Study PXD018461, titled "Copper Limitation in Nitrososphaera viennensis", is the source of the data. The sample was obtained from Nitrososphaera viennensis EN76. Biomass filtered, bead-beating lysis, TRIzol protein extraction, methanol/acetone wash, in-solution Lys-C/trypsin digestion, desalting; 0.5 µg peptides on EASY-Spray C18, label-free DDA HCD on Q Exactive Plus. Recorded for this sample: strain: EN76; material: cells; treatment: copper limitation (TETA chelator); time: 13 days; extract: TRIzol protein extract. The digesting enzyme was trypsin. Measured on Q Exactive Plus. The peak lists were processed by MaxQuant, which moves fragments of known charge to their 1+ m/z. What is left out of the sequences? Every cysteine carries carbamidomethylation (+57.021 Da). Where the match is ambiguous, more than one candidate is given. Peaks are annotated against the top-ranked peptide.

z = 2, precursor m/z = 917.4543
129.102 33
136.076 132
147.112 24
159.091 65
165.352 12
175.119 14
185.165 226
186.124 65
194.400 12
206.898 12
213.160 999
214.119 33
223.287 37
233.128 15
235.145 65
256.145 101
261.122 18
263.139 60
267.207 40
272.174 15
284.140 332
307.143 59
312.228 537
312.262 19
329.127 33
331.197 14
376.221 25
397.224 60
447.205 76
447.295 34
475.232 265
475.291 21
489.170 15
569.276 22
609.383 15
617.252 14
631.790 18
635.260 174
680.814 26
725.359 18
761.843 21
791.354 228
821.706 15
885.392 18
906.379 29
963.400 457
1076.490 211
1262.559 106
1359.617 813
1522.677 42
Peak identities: 147.112 is y1+ | 307.143 is y2+ | 475.232 is y4+ | 635.260 is y5+ | 791.354 is y7+ | 906.379 is y8+ | 963.400 is y9+ | 1076.490 is y10+ | 1262.559 is y11+ | 631.790 is y11++ | 1359.617 is y12+ | 1522.677 is y13+ | 761.843 is y13++ | 213.160 is b2+ | 312.228 is b3+ | 475.291 is b4+ | 129.102 is y1-H2O+ | 185.165 is a2+ | 447.295 is a4+ | 233.128 is internal-YP-CO | 235.145 is internal-VY-CO | 256.145 is internal-PW-CO | 261.122 is internal-YP | 263.139 is internal-VY | 284.140 is internal-PW | 329.127 is internal-CPA | 376.221 is internal-LVY | 397.224 is internal-PWI | 447.205 is internal-YPW | 136.076 is immonium Y | 159.091 is immonium W
Call: VLVYPWIGDGVCPACK
Certainty: 99%
Mods: only the fixed ones; Elemental formula: C84H128N20O22S2; Calculated mass: 1832.8953 Da; Matched intensity: 93%; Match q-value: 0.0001; Protein match: NAD-dependent alcohol dehydrogenase (adh2, A0A060HK42); Location: 97-112; Observed mass: 1832.894 Da; Stretches of unproven order: V1-L2, G10-V11, P13-A14